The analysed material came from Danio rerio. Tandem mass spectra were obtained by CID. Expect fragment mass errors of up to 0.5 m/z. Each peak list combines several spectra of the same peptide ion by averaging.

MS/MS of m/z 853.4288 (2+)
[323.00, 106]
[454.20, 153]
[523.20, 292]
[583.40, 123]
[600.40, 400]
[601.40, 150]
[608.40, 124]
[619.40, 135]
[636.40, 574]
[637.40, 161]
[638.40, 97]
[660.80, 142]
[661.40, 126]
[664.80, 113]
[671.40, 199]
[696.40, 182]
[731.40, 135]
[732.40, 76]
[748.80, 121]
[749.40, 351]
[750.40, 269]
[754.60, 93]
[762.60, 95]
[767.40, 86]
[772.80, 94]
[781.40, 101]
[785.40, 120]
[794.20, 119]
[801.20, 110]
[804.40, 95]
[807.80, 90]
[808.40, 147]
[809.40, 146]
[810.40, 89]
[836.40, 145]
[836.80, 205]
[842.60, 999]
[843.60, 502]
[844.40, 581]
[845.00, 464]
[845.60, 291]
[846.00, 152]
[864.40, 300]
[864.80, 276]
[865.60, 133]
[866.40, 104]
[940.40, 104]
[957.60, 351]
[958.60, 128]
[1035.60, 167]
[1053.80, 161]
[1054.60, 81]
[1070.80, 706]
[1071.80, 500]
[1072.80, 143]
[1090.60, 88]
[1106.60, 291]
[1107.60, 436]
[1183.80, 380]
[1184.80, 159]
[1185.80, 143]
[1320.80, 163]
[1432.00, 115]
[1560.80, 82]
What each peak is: y5 (600.40) | y6 +A (671.40) | y7 +N (785.40) | y8 +G (842.60) | y9 +D (957.60) | y10 +L (1070.80) | y11 +I (1183.80) | y12 +H (1320.80) | y13^2 +A (696.40) | b5 (523.20) | b6 +I (636.40) | b7 +L (749.40) | b8 +D (864.40) | b10 +GN (1035.60) | b11 +A (1106.60) | y7-H2O (767.40) | b6-NH3 (619.40) | b7-H2O (731.40) | a6 (608.40) | y5-NH3 or y11-H2O^2 (583.40) | precursor-H2O^2 (844.40) | y5+i (601.40) | b6+i (637.40) | y8+i (843.60) | y9+i (958.60) | y10+i (1071.80) | y11+i (1184.80)
Call: AENAHILDGNAPNLEK (firm, 99%)
Modifications: none; Monoisotopic mass: 1704.8431 Da; Explained intensity: 60%; Bond coverage: 9 of 15